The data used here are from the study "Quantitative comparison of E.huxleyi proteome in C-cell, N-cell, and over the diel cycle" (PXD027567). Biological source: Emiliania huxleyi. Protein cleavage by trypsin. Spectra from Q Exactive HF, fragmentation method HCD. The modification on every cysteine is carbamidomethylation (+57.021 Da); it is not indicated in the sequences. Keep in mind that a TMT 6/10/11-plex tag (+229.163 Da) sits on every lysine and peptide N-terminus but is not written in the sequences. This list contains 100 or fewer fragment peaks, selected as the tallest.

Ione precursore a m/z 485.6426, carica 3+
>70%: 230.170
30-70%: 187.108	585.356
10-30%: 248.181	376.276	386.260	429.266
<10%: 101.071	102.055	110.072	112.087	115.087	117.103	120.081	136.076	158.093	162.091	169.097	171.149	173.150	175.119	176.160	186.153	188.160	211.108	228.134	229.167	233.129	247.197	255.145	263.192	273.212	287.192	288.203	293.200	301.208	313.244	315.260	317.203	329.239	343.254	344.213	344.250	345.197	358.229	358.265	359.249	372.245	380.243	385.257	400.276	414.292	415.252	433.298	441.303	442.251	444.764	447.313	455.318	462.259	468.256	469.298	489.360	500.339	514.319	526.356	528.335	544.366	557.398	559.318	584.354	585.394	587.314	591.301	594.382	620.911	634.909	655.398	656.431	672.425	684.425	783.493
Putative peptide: AAGVGVVQKPA
Probability: 0.99
Molecular formula: C60[13C]8H117N15[15N]2O17 | Mass error: +2.6 ppm | Intensity explained: 59% | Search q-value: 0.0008 | Taxon: Emiliania huxleyi | Neutral mass: 1453.906 Da | Order not fixed by the main ion series: P10-A11
Assigned peaks: immonium Q 101.071, y2-H2O+ 169.097, y2+ 187.108, int(AGV) 228.134, whole tag 230.170, a1+ 273.212, b1+ 301.208, a2+ 344.250, b2+ 372.245, b3+ 429.266, a4+ 500.339, y3-H2O+ 526.356, b4+ 528.335, y3+ 544.366, b5+ 585.356, int(VQK) 585.394, b9++ 634.909, y4-NH3+ 655.398, a6+ 656.431, y4+ 672.425, b6+ 684.425, b7+ 783.493